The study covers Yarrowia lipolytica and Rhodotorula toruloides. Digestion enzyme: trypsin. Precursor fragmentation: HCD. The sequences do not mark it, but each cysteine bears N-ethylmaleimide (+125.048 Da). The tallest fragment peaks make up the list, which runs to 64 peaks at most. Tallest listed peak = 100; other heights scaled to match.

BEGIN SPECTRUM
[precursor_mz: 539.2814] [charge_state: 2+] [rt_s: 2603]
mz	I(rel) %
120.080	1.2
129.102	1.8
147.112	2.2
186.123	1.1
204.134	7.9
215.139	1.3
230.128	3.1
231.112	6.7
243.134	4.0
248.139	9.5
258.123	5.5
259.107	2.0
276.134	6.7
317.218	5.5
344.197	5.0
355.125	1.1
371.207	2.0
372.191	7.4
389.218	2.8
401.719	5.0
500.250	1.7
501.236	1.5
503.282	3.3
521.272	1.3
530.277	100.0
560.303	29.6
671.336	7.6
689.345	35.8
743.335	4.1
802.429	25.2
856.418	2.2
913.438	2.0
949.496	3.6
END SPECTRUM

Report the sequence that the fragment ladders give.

Precursor m/z 539.2814 at 2+ works out to 1076.548 Da neutral mass.

y ions, from the C-terminus, starting at water plus a proton (19.018):
y1 147.112: +128.094 = K
y2 204.134: +57.022 = G
y3 317.218: +113.084 = L/I
y 503.282: +186.064 = a gap that could be W, or A + D, or E + G
y 560.303: +57.021 = G
y 689.345: +129.042 = E
y 802.429: +113.084 = L/I
y 949.496: +147.067 = F
Delta mass, final y ion to intact peptide (MH+): 128.06 = Q

b ladder from the N-terminus, baseline proton = 1.007:
b2 276.134: +275.127 = a gap that could be F + Q, or K + M(+15.99)
b3 389.218: +113.084 = L/I

These singly charged ions give only part of the sequence: QFLEG{186.064}LGK. I and L are not distinguished.

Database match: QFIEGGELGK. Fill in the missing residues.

GE accounts for the 186.064 gap (calc. 186.064).
The whole peptide comes to 1076.550 Da, against 1076.548 measured.

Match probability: 99%
What each peak is:
p-H2O++	530.28
y_7	689.35
y_6	560.30
y_8	802.43
a_2	248.14
y_2	204.13
y_7-H2O	671.34
b_3-NH3	372.19
b_2	276.13
b_2-H2O	258.12
y_3	317.22
y_8++	401.72
b_7-H2O	743.34
IE internal	243.13
y_9	949.50
y_5	503.28
b_3	389.22
y_1	147.11
b_8-H2O	856.42
b_3-H2O	371.21
b_2-NH3	259.11
b_9-H2O	913.44
y_1-H2O	129.10
b_4-H2O	500.25
b_4-NH3	501.24
IE-CO internal	215.14
Imm-F	120.08
y_2-H2O	186.12